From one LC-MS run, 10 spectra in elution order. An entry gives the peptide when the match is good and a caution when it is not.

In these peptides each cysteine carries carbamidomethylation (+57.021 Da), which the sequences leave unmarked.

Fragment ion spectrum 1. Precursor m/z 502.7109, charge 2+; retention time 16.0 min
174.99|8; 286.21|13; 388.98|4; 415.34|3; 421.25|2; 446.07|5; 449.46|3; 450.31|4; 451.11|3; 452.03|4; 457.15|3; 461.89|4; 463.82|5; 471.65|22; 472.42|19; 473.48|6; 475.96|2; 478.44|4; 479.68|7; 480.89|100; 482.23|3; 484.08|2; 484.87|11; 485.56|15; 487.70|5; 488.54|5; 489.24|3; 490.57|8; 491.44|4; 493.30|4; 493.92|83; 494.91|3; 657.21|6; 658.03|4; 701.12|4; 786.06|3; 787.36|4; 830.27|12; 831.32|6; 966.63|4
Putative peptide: unassigned
Precursor neutral mass: 1003.407 Da

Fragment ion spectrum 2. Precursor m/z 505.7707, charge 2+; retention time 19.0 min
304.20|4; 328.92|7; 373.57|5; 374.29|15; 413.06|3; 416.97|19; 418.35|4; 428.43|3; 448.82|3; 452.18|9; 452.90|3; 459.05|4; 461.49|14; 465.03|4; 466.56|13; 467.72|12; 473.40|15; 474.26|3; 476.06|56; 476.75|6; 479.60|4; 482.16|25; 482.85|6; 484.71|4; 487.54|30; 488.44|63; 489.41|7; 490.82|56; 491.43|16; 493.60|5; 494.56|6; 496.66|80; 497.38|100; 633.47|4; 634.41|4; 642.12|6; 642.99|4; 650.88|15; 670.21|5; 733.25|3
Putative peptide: no peptide assigned
Precursor neutral mass: 1009.527 Da

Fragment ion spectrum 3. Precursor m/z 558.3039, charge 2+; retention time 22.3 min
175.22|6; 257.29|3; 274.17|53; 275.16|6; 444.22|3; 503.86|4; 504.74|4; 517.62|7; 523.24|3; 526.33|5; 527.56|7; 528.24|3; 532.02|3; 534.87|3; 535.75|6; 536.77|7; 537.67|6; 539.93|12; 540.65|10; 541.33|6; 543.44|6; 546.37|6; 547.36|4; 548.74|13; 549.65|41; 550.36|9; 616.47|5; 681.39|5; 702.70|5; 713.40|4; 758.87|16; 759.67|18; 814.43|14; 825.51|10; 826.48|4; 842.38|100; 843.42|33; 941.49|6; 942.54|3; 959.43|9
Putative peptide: RGPSFAPEVR [leaning, 75%]
Precursor neutral mass: 1114.593 Da
Assignments: 175.22: y1+, 274.17: y2+, 528.24: b5-NH3+, 549.65: p-H2O++, 713.40: b7+, 814.43: a8+, 825.51: b8-NH3+, 826.48: b8-NH3+ iso1, 842.38: b8+, 843.42: b8+ iso1, 959.43: y9+

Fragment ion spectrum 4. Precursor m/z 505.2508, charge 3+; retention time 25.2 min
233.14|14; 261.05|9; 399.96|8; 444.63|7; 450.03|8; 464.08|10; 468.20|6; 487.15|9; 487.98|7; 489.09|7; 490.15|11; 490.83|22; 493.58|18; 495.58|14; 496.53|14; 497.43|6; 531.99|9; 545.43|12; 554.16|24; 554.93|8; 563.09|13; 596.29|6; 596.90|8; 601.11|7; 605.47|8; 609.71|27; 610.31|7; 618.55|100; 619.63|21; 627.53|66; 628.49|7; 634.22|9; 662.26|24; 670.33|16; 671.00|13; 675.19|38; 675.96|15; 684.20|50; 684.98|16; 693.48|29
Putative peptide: no reliable match
Precursor neutral mass: 1512.731 Da

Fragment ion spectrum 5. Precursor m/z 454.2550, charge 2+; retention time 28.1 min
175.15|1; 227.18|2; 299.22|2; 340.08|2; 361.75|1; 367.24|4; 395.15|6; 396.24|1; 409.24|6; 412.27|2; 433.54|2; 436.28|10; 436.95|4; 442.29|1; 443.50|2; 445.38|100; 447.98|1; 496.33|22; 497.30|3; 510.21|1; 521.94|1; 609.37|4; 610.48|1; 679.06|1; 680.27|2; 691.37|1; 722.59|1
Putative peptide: QGLISSFR [fairly confident, 90%]
Mods: none | Precursor error: +3.4 ppm | Precursor neutral mass: 906.495 Da
Assignments: 175.15: y1+, 299.22: b3+, 395.15: b4-NH3+, 396.24: b4-NH3+ iso1, 409.24: y3+, 412.27: b4+, 445.38: p-H2O++, 496.33: y4+, 497.30: y4+ iso1, 609.37: y5+, 610.48: y5+ iso1

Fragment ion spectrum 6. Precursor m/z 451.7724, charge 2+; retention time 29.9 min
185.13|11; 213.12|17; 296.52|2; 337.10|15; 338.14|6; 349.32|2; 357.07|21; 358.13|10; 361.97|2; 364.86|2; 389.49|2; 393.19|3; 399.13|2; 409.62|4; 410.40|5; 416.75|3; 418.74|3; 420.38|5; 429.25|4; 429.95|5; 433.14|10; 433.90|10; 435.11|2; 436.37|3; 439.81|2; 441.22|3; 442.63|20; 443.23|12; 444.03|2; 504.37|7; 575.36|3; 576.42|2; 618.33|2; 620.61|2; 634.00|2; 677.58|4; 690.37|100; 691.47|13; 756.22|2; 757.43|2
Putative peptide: LVDAPFIK [tentative, 60%]
Precursor neutral mass: 901.530 Da
Assignments: 185.13: a2+, 213.12: b2+, 442.63: p-H2O++, 504.37: y4+, 575.36: y5+, 690.37: y6+, 691.47: y6+ iso1

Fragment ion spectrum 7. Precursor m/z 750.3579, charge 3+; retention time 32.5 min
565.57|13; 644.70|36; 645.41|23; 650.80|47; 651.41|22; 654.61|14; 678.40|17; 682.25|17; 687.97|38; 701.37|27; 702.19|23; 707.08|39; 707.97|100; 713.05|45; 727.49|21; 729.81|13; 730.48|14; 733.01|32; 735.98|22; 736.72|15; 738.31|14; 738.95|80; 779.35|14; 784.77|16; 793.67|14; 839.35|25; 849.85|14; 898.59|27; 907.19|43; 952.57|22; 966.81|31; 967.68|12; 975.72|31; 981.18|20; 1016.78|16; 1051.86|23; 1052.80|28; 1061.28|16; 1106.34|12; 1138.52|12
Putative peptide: unassigned
Precursor neutral mass: 2248.052 Da

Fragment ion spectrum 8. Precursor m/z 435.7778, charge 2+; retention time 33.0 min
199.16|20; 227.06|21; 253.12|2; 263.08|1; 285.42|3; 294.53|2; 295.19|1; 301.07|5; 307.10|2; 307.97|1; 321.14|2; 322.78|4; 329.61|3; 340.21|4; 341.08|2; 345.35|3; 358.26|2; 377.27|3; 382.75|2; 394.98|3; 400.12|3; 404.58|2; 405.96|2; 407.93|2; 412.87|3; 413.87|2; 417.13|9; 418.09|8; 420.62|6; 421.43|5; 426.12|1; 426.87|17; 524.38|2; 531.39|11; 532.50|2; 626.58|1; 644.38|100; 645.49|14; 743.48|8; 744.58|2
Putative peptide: unassigned
Precursor neutral mass: 869.541 Da

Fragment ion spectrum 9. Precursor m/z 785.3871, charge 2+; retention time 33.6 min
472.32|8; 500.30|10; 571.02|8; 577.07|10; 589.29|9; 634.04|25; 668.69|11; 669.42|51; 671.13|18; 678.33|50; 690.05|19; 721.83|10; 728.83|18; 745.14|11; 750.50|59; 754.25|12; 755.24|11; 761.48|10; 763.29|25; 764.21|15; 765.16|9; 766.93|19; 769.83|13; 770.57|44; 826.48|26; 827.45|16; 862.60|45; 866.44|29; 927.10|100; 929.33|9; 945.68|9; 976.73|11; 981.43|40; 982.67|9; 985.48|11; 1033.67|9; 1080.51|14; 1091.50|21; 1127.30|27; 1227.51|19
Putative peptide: no reliable match
Precursor neutral mass: 1568.760 Da

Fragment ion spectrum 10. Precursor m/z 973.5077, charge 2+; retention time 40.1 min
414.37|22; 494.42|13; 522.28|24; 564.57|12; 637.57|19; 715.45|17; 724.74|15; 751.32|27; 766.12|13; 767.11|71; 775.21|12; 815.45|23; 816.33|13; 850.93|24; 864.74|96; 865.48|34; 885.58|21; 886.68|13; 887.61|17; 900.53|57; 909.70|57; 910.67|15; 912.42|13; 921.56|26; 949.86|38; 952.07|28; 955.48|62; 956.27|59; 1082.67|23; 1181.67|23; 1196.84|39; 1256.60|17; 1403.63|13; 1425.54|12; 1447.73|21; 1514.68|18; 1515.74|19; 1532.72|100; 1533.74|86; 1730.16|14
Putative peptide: unassigned
Precursor neutral mass: 1945.001 Da

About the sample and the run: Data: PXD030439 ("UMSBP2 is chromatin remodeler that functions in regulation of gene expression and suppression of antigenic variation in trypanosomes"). The specimen is from Trypanosoma brucei. Sample conditions: material: cell lysate; treatment: affinity pull-down with TbUMSBP2 bait; extract: high-salt eluate, SDS-PAGE gel band, tryptic digest. Digestion enzyme: trypsin. Instrument: LTQ Orbitrap, CID. Fragments were measured at unit resolution, so match them within 0.5 m/z.